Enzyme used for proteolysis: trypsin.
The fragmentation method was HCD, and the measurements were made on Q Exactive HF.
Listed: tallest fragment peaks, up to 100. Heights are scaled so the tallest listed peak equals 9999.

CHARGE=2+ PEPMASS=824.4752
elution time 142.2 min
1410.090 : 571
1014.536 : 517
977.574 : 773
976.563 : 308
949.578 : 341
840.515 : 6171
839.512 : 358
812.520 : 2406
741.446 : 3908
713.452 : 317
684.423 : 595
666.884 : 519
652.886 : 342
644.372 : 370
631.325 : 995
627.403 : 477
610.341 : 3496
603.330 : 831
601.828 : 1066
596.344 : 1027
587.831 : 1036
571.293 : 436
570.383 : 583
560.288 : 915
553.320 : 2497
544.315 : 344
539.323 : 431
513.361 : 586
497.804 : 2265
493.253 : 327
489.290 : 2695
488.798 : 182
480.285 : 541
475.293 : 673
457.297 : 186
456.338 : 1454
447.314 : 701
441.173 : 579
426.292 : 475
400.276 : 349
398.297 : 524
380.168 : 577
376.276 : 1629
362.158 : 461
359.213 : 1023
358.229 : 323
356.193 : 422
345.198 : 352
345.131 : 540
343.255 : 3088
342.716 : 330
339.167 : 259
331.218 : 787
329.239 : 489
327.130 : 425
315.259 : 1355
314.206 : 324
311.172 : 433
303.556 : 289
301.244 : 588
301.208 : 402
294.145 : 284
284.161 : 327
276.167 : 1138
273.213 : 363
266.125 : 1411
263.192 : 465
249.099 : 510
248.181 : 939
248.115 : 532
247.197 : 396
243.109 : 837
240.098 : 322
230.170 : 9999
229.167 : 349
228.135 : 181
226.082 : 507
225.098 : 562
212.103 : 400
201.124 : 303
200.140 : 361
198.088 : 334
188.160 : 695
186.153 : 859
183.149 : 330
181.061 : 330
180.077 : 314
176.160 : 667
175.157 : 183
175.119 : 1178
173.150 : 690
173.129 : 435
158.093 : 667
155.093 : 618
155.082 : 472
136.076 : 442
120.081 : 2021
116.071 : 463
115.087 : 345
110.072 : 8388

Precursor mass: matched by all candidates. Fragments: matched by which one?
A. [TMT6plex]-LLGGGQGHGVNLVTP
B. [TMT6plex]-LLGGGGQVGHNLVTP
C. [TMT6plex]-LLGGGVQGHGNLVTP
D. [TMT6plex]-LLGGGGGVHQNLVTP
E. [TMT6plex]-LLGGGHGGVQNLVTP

[TMT6plex]-LLGGGGGVHQNLVTP, labeled D. Number of matched b and y ions: 9 for A, 10 for B, 9 for C, 14 for D and 11 for E.

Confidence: firm, 99%
Matched peaks: 110.072 immonium H | 116.071 y1 | 173.129 VT-CO internal | 200.140 NL-CO internal | 201.124 VT internal | 228.135 NL internal | 230.170 whole tag | 243.109 QN internal | 266.125 HQ internal | 314.206 LVT internal | 315.259 a1 | 343.255 b1 | 356.193 QNL internal | 380.168 HQN internal | 456.338 b2 | 480.285 b9-H2O^2+ | 489.290 b9^2+ | 493.253 HQNL internal | 513.361 b3 | 544.315 b10-H2O^2+ | 553.320 b10^2+ | 570.383 b4 | 601.828 b11-NH3^2+ | 610.341 b11^2+ | 627.403 b5 | 666.884 b12^2+ | 684.423 b6 | 713.452 a7 | 741.446 b7 | 812.520 a8 | 840.515 b8 | 949.578 a9 | 977.574 b9